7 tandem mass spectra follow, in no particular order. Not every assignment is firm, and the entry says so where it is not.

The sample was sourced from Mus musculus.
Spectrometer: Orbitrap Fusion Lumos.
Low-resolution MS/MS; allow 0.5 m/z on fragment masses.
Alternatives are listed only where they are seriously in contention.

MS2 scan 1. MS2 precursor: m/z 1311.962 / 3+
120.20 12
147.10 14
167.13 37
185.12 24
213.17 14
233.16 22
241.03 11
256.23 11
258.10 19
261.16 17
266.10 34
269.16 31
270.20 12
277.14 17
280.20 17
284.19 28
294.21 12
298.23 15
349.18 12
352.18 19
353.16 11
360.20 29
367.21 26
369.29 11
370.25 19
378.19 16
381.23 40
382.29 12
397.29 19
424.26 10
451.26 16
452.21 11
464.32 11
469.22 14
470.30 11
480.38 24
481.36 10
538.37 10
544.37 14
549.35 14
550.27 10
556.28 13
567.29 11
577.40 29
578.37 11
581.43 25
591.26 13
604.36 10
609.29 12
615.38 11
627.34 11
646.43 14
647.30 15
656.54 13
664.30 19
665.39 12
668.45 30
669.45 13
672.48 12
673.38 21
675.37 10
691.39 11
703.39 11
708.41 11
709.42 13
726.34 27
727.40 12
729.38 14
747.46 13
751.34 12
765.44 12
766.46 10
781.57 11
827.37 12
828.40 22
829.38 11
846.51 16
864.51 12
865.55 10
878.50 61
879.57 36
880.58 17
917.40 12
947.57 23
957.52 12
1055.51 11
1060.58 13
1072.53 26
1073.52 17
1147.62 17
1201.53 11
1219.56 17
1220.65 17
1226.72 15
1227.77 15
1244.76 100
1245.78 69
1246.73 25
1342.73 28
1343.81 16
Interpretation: no confident match

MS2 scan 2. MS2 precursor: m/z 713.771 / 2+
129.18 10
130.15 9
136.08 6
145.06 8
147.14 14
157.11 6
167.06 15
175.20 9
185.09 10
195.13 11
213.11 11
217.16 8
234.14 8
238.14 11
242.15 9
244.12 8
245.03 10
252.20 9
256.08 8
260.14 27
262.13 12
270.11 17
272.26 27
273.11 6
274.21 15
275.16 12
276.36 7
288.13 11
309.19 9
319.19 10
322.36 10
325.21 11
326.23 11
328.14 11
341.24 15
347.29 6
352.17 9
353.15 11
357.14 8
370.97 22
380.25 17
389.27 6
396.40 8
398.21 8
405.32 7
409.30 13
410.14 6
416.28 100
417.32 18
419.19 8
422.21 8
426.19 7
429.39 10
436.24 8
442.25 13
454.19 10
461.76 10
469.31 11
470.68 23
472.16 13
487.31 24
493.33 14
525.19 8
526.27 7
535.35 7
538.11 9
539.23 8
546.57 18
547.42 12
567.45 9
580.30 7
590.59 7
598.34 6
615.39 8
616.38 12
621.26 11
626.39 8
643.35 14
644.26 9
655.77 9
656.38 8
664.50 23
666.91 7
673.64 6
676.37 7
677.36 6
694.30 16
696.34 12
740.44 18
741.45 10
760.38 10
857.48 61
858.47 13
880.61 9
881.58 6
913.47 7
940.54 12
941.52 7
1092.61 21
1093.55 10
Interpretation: SGDET(ph)PGSEAPGDK
Certainty: secure
Protein match: Heterogeneous nuclear ribonucleoprotein U-like protein 2 (Hnrnpul2, Q00PI9)
Fragment ions: 147.14 = y1 +K; 262.13 = y2 +D; 319.19 = y3 +G; 416.28 = y4 +P; 487.31 = y5 +A; 616.38 = y6 +E; 352.17 = y7^2+ +S; 760.38 = y8 +G; 857.48 = y9 +P; 429.39 = y9^2+; 145.06 = b2 +SG; 260.14 = b3 +D; 389.27 = b4 +E; 129.18 = y1-H2O; 398.21 = y4-H2O; 469.31 = y5-H2O; 598.34 = y6-H2O; 535.35 = y11-H3PO4^2+; 242.15 = b3-H2O; 472.16 = b5-H3PO4; 913.47 = b10-H3PO4; 417.32 = y4 13C; 858.47 = y9 13C

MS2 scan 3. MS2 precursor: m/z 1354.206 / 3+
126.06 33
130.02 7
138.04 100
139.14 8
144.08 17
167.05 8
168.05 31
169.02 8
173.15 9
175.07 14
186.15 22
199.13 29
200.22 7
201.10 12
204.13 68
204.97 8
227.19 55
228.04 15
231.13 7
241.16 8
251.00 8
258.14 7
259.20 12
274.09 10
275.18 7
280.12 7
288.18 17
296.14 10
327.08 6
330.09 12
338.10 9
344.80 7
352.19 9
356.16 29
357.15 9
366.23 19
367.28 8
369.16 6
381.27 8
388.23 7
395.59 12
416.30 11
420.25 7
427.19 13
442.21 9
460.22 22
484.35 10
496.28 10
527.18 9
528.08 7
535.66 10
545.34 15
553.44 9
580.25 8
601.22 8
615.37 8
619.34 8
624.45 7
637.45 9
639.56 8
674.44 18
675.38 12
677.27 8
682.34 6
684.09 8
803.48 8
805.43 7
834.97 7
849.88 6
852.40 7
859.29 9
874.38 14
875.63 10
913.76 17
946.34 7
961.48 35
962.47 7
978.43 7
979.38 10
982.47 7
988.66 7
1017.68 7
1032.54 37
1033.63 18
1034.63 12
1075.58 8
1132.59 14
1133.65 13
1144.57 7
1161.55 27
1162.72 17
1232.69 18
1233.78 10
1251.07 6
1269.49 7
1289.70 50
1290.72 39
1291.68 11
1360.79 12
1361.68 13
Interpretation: no reliable match

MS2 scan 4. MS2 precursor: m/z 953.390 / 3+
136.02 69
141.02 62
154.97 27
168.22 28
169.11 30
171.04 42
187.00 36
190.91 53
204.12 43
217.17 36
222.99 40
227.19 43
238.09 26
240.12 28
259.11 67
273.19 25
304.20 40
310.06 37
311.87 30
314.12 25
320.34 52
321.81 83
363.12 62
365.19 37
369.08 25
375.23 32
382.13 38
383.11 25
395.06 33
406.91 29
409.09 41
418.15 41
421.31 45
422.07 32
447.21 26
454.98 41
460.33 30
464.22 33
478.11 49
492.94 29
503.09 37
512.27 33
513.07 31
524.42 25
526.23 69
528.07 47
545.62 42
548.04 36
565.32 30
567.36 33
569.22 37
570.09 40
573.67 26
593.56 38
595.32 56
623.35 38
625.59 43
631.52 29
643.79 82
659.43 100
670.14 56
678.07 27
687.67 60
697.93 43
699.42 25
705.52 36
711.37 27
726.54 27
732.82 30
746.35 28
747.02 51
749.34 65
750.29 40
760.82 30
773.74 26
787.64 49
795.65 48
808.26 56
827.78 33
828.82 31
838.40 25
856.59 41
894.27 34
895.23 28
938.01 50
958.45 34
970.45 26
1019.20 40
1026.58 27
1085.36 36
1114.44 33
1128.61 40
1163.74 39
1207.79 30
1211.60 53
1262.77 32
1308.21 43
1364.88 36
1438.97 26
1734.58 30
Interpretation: no confident match

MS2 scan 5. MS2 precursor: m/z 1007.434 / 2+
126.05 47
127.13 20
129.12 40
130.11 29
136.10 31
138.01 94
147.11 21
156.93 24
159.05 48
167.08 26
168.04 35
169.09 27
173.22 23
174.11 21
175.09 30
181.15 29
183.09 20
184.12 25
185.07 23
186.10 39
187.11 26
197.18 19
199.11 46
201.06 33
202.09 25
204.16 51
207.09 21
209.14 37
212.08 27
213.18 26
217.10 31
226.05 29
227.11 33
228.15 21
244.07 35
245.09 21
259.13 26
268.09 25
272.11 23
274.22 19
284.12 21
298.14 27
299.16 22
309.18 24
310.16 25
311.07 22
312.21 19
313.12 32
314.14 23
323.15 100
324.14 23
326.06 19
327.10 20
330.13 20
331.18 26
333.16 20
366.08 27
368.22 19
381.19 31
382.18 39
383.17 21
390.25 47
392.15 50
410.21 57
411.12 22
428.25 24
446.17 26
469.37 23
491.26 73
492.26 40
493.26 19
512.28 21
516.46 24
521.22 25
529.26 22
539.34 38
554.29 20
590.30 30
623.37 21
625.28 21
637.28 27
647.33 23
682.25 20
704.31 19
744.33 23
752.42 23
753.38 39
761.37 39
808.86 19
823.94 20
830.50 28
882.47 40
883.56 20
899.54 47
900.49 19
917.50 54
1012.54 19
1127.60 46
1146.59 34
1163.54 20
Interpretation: no peptide assigned

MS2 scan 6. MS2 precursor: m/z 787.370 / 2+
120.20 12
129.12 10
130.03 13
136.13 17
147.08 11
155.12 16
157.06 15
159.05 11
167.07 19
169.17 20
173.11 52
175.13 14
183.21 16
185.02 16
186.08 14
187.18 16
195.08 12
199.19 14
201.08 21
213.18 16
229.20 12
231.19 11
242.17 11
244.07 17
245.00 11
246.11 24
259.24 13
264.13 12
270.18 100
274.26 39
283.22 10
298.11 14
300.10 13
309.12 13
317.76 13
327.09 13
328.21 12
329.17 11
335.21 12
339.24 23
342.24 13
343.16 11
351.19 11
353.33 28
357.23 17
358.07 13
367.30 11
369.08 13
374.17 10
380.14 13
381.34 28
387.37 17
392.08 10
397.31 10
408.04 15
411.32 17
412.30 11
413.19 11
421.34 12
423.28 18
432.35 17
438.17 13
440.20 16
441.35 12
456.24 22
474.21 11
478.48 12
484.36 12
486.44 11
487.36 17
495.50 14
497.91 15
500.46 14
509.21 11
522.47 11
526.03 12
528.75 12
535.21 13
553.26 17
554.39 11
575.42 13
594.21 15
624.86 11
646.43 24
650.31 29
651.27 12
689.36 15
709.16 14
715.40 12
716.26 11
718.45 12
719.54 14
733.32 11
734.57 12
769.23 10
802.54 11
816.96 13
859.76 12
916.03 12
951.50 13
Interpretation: SWLSPSVS(ph)PPVSPGP
Certainty: probable
Next best: SWLSPSVSPPVS(ph)PGP (outside chance)
These differ only in where the modification sits.
Protein match: Cyanocobalamin reductase / alkylcobalamin dealkylase (Mmachc, Q9CZD0)
Fragment ions under the best match: 173.11 = y2 +GP; 270.18 = y3 +P; 357.23 = y4 +S; 650.31 = y7 +PPV; 274.26 = b2 +SW; 474.21 = b4 +LS; 155.12 = y2-H2O; 339.24 = y4-H2O; 246.11 = a2; 456.24 = y5 or b4-H2O; 553.26 = b5-H2O or y6; 159.05 = immonium W; 651.27 = y7 13C

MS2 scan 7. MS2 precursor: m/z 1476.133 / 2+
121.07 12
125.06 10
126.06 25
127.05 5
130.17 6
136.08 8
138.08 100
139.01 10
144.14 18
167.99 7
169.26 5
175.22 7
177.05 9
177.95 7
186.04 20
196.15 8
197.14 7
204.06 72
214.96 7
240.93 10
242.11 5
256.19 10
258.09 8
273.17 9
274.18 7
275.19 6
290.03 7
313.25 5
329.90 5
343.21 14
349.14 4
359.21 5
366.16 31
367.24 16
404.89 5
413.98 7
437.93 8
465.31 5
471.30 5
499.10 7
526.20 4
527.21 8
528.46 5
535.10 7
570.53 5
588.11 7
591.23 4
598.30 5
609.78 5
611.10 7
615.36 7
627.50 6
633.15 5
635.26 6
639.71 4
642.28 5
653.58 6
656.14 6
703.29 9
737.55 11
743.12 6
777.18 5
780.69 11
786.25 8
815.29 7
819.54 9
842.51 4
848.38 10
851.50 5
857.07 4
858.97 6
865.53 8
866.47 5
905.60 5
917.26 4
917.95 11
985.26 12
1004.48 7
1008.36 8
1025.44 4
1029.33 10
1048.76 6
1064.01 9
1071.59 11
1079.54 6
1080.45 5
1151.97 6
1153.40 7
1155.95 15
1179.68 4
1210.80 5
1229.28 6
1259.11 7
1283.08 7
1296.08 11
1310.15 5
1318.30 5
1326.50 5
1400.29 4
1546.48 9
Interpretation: no reliable match